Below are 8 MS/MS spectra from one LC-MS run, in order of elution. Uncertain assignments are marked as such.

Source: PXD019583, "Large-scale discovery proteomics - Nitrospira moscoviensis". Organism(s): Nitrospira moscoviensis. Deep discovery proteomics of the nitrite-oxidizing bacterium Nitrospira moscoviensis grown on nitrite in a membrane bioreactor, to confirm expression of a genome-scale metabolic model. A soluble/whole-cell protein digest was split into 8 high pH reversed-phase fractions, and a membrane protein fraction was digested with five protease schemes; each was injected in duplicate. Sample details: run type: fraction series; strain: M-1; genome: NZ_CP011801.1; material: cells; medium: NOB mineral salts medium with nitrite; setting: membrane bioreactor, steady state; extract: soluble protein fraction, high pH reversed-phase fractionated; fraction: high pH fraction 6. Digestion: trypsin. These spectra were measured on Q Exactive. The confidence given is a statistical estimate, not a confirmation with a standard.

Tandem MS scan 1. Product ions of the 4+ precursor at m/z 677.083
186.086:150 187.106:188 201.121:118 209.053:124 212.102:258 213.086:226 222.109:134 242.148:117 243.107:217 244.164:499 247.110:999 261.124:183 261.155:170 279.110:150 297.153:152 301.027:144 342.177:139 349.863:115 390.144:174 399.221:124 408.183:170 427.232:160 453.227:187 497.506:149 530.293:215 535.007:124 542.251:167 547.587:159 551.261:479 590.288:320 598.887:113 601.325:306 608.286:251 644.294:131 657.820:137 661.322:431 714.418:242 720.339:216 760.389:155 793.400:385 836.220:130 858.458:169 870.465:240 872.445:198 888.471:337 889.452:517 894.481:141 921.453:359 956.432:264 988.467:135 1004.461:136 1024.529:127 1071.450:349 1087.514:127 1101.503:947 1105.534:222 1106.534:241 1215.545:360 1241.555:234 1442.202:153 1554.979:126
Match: KSTNVALSSIM(+15.99)GGQVNPDEVAHFMR as its M+1 isotope
Reliability: 98%
Chemical formula: C114H186N34O38S2; Intensity explained: 52%; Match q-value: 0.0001
Peaks accounted for: 186.09 [internal GQ], 212.10 [internal NP], 213.09 [internal PD], 243.11 [internal GGQ], 261.12 [internal IM(+15.99)], 297.15 [y7(3+)], 342.18 [internal QVN], 390.14 [internal M(+15.99)GGQ], 453.23 [y3], 530.29 [b5], 542.25 [y9-H2O(2+)], 551.26 [y9(2+)], 590.29 [y4], 601.33 [b6], 608.29 [y10(2+)], 644.29 [y5-NH3], 657.82 [y11(2+)], 661.32 [y5], 714.42 [b7], 760.39 [y6], 793.40 [b16-H2O(2+)], 870.47 [b9-H2O], 888.47 [b9], 889.45 [y7], 1004.46 [y8], 1101.50 [y9], 1215.55 [y10]

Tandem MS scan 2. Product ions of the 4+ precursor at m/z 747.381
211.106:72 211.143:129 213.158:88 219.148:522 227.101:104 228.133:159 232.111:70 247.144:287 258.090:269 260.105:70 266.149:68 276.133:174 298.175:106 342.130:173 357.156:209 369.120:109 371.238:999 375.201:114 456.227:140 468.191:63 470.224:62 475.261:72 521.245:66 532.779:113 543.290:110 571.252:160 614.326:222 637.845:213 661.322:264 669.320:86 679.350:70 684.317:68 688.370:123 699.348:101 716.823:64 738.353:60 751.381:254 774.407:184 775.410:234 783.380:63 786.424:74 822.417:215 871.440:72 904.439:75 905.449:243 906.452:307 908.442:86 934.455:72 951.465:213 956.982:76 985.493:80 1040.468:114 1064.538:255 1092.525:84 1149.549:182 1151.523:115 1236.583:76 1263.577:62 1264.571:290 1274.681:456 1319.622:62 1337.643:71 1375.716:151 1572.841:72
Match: VFQPC(+57.02)VVDKPEDPVTPIIEAHAGDPVR as its M+1 isotope
Reliability: 99%
Chemical formula: C133H209N35O41S; Intensity explained: 62%; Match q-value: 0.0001
Peaks accounted for: 211.14 [internal PI], 219.15 [a2], 227.10 [internal PE], 232.11 [internal C(+57.02)V-CO], 247.14 [b2], 258.09 [internal PC(+57.02)], 260.11 [internal C(+57.02)V], 276.13 [internal FQ], 298.18 [internal PVT], 342.13 [internal PED], 357.16 [internal PC(+57.02)V], 371.24 [y3], 375.20 [b3], 456.23 [internal PC(+57.02)VV], 470.22 [internal DKPE], 532.78 [y10(2+)], 543.29 [y5], 571.25 [internal PC(+57.02)VVD], 614.33 [y6], 637.85 [y12(2+)], 688.37 [y13(2+)], 699.35 [internal PC(+57.02)VVDK], 751.38 [y7], 786.42 [y15(2+)], 822.42 [y8], 934.46 [y9-NH3], 951.47 [y9], 956.98 [y18(2+)], 1064.54 [y10], 1274.68 [y12], 1375.72 [y13]

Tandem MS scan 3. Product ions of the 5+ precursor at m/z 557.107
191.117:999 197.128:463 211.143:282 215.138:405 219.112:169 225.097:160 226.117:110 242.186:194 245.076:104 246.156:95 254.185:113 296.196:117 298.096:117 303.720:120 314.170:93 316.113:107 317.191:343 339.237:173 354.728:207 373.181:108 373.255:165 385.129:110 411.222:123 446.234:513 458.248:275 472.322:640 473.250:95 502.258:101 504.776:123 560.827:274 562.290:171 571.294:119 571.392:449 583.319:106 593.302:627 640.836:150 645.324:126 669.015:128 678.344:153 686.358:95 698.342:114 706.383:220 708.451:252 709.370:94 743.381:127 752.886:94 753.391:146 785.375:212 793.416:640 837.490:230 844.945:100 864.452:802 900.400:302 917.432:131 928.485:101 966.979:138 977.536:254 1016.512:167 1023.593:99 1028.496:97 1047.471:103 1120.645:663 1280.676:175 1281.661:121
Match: TIPLKPVVDEALSHC(+57.02)PSVEHVVVVR as its M+1 isotope
Reliability: 99%
Chemical formula: C124H206N34O36S; Intensity explained: 41%; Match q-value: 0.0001
Peaks accounted for: 197.13 [b2-H2O], 215.14 [b2], 296.20 [internal PVV], 314.17 [internal VVD], 316.11 [internal DEA], 339.24 [internal PLK], 354.73 [y6(2+)], 373.26 [y3], 385.13 [internal SHC(+57.02)], 411.22 [internal PVVD], 472.32 [y4], 473.25 [y12(3+)], 502.26 [y13(3+)], 560.83 [y10(2+)], 571.39 [y5], 640.84 [y11(2+)], 708.45 [y6], 709.37 [y12(2+)], 743.38 [y20(3+)], 752.89 [y13(2+)], 753.39 [y13(2+) 13C], 837.49 [y7], 844.95 [y15(2+)], 966.98 [y17(2+)], 1016.51 [y18(2+)], 1023.59 [y9], 1120.65 [y10], 1280.68 [y11]

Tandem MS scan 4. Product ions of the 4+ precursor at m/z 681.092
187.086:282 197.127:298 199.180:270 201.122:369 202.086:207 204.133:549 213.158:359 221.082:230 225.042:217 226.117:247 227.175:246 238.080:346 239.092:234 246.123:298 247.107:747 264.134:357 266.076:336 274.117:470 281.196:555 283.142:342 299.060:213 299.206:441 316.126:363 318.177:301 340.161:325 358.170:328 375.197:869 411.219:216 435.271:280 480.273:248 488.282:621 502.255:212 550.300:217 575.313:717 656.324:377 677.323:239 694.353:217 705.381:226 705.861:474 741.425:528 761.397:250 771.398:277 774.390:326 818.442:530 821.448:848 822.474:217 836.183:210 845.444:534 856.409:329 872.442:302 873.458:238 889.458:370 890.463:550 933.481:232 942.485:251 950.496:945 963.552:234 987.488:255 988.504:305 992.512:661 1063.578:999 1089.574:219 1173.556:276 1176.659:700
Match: QYWELLERPNVHYFGNVSIGNGK as its M+1 isotope
Reliability: 90%
Chemical formula: C125H182N34O35; Intensity explained: 29%; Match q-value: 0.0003
Peaks accounted for: 204.13 [y2], 264.13 [a2], 274.12 [b2-H2O], 318.18 [y3], 358.17 [y4-NH3], 375.20 [y4], 488.28 [y5], 575.31 [y6], 656.32 [b10-H2O(2+)], 705.86 [b11-H2O(2+)], 771.40 [y8-NH3], 774.39 [b12-H2O(2+)], 845.44 [y9], 856.41 [b13-NH3(2+)], 992.51 [y10]

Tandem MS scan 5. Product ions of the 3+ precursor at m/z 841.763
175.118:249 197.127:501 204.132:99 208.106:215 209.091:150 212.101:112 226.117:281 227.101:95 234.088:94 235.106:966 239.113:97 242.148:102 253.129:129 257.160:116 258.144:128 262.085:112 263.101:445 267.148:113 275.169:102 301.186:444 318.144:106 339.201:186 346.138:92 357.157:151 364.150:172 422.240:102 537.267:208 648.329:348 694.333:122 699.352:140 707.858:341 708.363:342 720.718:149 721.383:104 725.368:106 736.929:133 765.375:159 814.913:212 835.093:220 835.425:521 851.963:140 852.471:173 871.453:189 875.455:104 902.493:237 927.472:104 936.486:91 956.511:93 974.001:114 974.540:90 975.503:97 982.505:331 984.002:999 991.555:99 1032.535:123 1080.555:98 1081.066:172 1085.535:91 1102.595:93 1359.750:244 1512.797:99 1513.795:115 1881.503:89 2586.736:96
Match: QPITDPQLVDQALSAAMPEANRR as its M+2 isotope
Reliability: 90%
Chemical formula: C106H177N33O36S; Intensity explained: 39%; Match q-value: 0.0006
Peaks accounted for: 175.12 [y1], 208.11 [b2-H2O], 209.09 [b2-NH3], 226.12 [b2], 339.20 [b3], 422.24 [b4-H2O], 537.27 [b5-H2O], 699.35 [y13-NH3(2+)], 707.86 [y13(2+)], 708.36 [y13(2+) 13C], 725.37 [y6-NH3], 765.38 [y14(2+)], 814.91 [y15(2+)], 835.09 [precursor-H2O(3+)], 835.43 [precursor-NH3(3+)], 871.45 [y16(2+)], 875.46 [b8-H2O], 974.54 [b9-H2O], 975.50 [b9-NH3], 984.00 [y18(2+)]

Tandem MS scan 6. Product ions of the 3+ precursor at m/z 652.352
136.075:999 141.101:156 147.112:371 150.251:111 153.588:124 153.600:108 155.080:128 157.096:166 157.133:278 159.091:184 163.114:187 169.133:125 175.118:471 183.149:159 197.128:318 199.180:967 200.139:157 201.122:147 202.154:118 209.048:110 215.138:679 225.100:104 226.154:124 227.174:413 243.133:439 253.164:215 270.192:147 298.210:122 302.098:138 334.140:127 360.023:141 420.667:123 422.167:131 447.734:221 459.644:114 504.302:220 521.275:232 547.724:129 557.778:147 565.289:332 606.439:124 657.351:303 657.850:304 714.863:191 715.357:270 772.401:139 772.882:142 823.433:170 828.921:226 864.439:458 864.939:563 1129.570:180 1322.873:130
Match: LLALDDALPIMQEAERR as its M+1 isotope
Reliability: 90%
Chemical formula: C84H144N24O27S; Intensity explained: 36%; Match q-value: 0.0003
Peaks accounted for: 175.12 [y1], 199.18 [a2], 227.17 [b2], 298.21 [b3], 302.10 [internal DDA], 565.29 [y9(2+)], 657.35 [y11(2+)], 657.85 [y11(2+) 13C], 714.86 [y12(2+)], 828.92 [y14(2+)], 864.44 [y15(2+)], 864.94 [y15(2+) 13C], 1129.57 [y9]

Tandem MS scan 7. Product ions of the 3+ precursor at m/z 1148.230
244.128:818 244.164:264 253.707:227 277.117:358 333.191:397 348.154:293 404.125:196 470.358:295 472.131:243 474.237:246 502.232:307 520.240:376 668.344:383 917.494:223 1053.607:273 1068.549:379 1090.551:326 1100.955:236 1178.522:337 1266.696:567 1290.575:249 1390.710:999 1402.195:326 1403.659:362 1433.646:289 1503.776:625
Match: TAAFEVC(+57.02)DQLGDAPNLHVLPVGNAGNITAYWK as its M+1 isotope
Reliability: 50%
Competing matches: TAAFEVC(+57.02)DQLGDAPN(+0.98)LHVLPVGNAGNITAYWK, 5%
Peaks accounted for, assuming the first: 244.13 [b3], 277.12 [internal FE], 333.19 [y2], 348.15 [internal AFE], 404.13 [internal C(+57.02)DQ], 502.23 [b5-H2O], 520.24 [b5], 668.34 [y5], 1390.71 [y13], 1403.66 [y26-NH3(2+)], 1503.78 [y14]

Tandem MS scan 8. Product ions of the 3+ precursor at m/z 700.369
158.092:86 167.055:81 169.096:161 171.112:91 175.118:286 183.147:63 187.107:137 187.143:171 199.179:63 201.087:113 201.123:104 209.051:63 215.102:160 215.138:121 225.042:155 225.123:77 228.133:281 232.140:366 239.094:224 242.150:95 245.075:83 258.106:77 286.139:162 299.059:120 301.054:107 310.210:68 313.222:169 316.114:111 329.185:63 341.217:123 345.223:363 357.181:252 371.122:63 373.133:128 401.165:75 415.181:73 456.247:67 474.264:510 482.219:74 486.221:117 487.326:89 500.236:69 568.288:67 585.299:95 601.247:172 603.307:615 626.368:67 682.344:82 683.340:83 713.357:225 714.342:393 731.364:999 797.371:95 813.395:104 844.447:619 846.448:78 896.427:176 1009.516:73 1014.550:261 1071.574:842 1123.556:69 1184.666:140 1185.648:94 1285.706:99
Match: VDLGDEALTIGGLIQEELGR as its M+1 isotope
Reliability: 99%
Chemical formula: C90H152N24O33; Intensity explained: 77%; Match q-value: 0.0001
Peaks accounted for: 158.09 [y1-NH3], 171.11 [internal LG], 175.12 [y1], 187.11 [a2], 187.14 [internal LT-CO], 201.09 [internal EA], 215.10 [b2], 215.14 [internal LT], 228.13 [internal IGG], 232.14 [y2], 242.15 [internal IQ], 245.08 [internal DE], 258.11 [internal QE], 286.14 [internal DLG], 316.11 [internal DEA], 341.22 [internal IGGL], 345.22 [y3], 357.18 [y6-H2O(2+)], 373.13 [internal GDEA], 401.17 [internal DLGD], 415.18 [internal LGDE], 474.26 [y4], 482.22 [b5-H2O], 500.24 [b5], 585.30 [y5-H2O], 603.31 [y5], 713.36 [y6-H2O], 714.34 [y6-NH3], 731.36 [y6], 813.40 [b8], 844.45 [y7], 896.43 [b9-H2O], 1009.52 [b10-H2O], 1014.55 [y9], 1071.57 [y10], 1123.56 [b12-H2O], 1184.67 [y11], 1285.71 [y12]